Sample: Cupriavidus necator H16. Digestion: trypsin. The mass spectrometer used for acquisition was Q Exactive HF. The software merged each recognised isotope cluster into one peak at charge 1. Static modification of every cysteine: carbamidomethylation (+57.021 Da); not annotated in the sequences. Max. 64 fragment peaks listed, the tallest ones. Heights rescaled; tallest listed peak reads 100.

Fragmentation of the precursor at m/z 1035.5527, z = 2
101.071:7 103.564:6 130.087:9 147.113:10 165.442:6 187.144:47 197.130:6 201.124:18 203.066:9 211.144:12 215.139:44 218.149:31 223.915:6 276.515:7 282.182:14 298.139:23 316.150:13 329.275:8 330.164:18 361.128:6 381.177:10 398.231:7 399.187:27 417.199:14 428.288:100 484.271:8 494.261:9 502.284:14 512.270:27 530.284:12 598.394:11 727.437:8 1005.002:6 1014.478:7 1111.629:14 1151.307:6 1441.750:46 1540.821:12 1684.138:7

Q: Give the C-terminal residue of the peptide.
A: Lysine, i.e. K.

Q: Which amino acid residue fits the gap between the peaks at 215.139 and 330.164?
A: A difference of 115.025 is observed; it matches aspartate (D), residue mass 115.027.

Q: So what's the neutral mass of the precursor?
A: 2069.091 Da; that is (m/z − 1.00728) times 2.

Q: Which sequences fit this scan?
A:
1) TLDSLVGGTDGVLDEGLPLAK | 0.99

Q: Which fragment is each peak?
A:
m/z 130.087: y1-NH3
m/z 147.113: y1
m/z 187.144: a2
m/z 197.130: b2-H2O
m/z 201.124: y2-NH3
m/z 203.066: internal DS
m/z 211.144: internal LP
m/z 215.139: b2
m/z 218.149: y2
m/z 282.182: internal PLA
m/z 298.139: internal LDS-H2O
m/z 316.150: internal LDS
m/z 330.164: b3
m/z 399.187: b4-H2O
m/z 417.199: b4
m/z 428.288: y4
m/z 502.284: a5
m/z 512.270: b5-H2O
m/z 530.284: b5
m/z 598.394: y6
m/z 727.437: y7
m/z 1111.629: y11
m/z 1441.750: y15
m/z 1540.821: y16

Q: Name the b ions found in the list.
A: b2, b3, b4 and b5.

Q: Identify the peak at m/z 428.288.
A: What appears at m/z 428.288 is y4, namely the last 4 residues (PLAK), charge 1+.